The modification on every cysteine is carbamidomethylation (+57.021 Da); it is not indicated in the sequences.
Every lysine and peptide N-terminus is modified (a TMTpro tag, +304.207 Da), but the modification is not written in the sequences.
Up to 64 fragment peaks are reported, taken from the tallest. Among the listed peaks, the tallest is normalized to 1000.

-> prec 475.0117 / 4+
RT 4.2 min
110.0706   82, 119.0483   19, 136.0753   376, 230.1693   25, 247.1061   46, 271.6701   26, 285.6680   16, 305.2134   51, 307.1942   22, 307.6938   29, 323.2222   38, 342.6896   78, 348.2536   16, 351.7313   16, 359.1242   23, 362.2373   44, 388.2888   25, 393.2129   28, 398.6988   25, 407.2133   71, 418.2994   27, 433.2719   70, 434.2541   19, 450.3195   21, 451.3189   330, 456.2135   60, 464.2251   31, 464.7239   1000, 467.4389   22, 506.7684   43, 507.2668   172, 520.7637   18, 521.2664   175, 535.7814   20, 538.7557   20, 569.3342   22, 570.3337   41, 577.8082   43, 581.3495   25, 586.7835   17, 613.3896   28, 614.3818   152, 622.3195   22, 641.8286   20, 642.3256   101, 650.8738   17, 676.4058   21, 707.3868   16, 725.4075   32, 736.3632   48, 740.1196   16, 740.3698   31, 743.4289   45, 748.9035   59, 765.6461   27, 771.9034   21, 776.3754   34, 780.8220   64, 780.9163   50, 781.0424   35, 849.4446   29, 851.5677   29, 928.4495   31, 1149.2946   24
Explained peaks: 451.3189 = y1, 614.3818 = y2, 307.6938 = y2++, 743.4289 = y3, 433.2719 = b1, 570.3337 = b2, 285.6680 = b2++, 342.6896 = b3++, 407.2133 = b4++, 928.4495 = b5, 464.7239 = b5++, 521.2664 = b6++, 577.8082 = b7++, 642.3256 = b8++, 725.4075 = y3-H2O, 398.6988 = b4-NH3++, 456.2135 = b5-NH3++, 110.0706 = immonium H, 136.0753 = immonium Y, 305.2134 = cleaved tag
Match: QHNEDILEYK (99%)
Modified residues: only the fixed ones; Chemical formula: C72[13C]14H135N17[15N]4O26; Theoretical neutral mass: 1896.0238 Da; Matched intensity: 67%; Cleavages seen: 9 of 9; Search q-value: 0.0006; From protein: NADH dehydrogenase [ubiquinone] 1 subunit C1, mitochondrial (NDUFC1, O43677); Residues: 61-70; Protein's organism: Homo sapiens; Residues the ladder does not order: none

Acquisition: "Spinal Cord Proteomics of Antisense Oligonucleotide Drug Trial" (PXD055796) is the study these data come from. Organism(s): Homo sapiens. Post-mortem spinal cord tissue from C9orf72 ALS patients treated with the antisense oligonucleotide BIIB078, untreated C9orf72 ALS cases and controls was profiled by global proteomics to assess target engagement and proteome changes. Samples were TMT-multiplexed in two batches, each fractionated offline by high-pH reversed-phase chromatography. The peptides result from digestion with trypsin. Fragmentation by HCD; spectra measured on Orbitrap Astral.